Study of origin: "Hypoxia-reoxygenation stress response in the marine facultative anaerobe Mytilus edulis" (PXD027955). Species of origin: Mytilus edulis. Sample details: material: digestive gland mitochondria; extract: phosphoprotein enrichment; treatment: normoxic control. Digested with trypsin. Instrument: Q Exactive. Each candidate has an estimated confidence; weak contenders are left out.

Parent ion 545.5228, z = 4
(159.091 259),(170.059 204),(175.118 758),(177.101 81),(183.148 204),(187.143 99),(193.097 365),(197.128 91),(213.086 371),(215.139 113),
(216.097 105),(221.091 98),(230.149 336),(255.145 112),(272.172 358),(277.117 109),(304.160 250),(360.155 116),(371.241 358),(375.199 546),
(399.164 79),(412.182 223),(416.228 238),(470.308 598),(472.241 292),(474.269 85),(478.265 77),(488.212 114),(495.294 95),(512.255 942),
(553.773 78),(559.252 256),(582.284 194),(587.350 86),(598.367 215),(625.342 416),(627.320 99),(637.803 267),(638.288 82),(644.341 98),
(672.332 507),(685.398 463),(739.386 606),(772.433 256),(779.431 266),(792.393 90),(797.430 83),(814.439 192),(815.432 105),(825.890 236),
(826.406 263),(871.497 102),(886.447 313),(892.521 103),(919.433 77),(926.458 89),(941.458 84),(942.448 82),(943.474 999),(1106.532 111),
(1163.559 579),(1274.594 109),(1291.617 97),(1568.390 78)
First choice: ITKWPDFQGYGFNLHAER [0.98]
Monoisotopic mass: 2178.0647 Da
Matched intensity: 59%
Measured neutral mass: 2178.062 Da
Identified fragments:
mz,ion
159.091,immonium W
175.118,y1
187.143,a2
193.097,int(GY-CO)
197.128,b2-H2O
213.086,int(PD)
215.139,b2
221.091,int(GY)
230.149,int(TK)
304.160,y2
360.155,int(PDF)
375.199,y3
399.164,int(WPD)
416.228,int(TKW)
472.241,y8(2+)
488.212,int(PDFQ)
512.255,y4
553.773,y9(2+)
582.284,y10(2+)
625.342,y5
637.803,y11-NH3(2+)
739.386,y6
825.890,y14(2+)
886.447,y7
943.474,y8
1106.532,y9
1163.559,y10
1274.594,y11-NH3
1291.617,y11